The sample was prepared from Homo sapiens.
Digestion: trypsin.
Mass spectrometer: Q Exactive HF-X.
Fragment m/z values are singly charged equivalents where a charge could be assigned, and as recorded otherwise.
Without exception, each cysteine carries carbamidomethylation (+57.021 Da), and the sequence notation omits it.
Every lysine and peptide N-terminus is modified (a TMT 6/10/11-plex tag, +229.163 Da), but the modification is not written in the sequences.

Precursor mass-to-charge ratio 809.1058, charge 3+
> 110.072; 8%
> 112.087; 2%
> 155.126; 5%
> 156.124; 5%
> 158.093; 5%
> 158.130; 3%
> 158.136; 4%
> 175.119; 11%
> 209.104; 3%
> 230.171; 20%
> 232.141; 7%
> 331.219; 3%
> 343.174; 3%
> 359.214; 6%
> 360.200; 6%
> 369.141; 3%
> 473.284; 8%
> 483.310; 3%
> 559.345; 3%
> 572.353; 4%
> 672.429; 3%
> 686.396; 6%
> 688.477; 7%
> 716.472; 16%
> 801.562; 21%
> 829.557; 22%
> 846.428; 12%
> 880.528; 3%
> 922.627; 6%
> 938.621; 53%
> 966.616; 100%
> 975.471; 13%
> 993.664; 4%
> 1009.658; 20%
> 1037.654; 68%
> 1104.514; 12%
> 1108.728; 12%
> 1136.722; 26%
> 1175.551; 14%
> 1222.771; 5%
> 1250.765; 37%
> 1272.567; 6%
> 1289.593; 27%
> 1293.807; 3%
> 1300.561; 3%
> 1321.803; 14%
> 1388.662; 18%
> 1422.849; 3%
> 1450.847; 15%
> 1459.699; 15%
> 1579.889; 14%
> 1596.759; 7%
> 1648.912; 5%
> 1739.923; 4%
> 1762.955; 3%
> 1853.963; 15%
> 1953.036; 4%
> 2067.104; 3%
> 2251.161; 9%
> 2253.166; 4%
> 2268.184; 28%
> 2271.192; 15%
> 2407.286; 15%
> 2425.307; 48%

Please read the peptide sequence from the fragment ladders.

The 3+ precursor ion, m/z 809.1058, has neutral mass 2424.296 Da.

Starting from water plus a proton (19.018), the y series reads from the C-terminus:
y1 175.119: +156.101 = R
y2 232.141: +57.022 = G
y3 360.200: +128.059 = Q
y4 473.284: +113.084 = L/I
y5 572.353: +99.069 = V
y6 686.396: +114.043 = N
y7 846.428: +160.032 = C(+57.02)
y8 975.471: +129.043 = E
y9 1104.514: +129.043 = E
y10 1175.551: +71.037 = A
y11 1289.593: +114.042 = N
y12 1388.662: +99.069 = V
y13 1459.699: +71.037 = A
y14 1596.759: +137.060 = H
y16 2067.104: +470.345 = a gap that fits K(+229.16) + L/I (order open)
Spacing between the final y ion and MH+: 358.20 = E with the terminal +229.16

The b ladder begins at 1.007 (a proton) and is read from the N-terminus:
b1 359.214: +358.207 = E with the terminal +229.16
b2 716.472: +357.258 = K(+229.16)
b3 829.557: +113.085 = L/I
b4 966.616: +137.059 = H
b5 1037.654: +71.038 = A
b6 1136.722: +99.068 = V
b7 1250.765: +114.043 = N
b8 1321.803: +71.038 = A
b9 1450.847: +129.044 = E
b10 1579.889: +129.042 = E
b11 1739.923: +160.034 = C(+57.02)
b12 1853.963: +114.040 = N
b13 1953.036: +99.073 = V

Spectrum assigned to EKLHAVNAEECNVLQGR (calc. 2424.295 Da). The mass differences alone cannot distinguish L from I.

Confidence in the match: 0.99
Marked peaks: 110.072: imm H, 112.087: imm R-NH3, 158.093: y(1)-NH3, 175.119: y(1), 209.104: int(HA), 230.171: intact tag, 232.141: y(2), 331.219: a(1), 343.174: y(3)-NH3, 359.214: b(1), 360.200: y(3), 473.284: y(4), 572.353: y(5), 686.396: y(6), 688.477: a(2), 716.472: b(2), 801.562: a(3), 829.557: b(3), 846.428: y(7), 938.621: a(4), 966.616: b(4), 975.471: y(8), 1009.658: a(5), 1037.654: b(5), 1104.514: y(9), 1108.728: a(6), 1136.722: b(6), 1175.551: y(10), 1222.771: a(7), 1250.765: b(7), 1272.567: y(11)-NH3, 1289.593: y(11), 1293.807: a(8), 1321.803: b(8), 1388.662: y(12), 1422.849: a(9), 1450.847: b(9), 1459.699: y(13), 1579.889: b(10), 1596.759: y(14), 1739.923: b(11), 1853.963: b(12), 1953.036: b(13), 2067.104: y(16), 2425.307: prec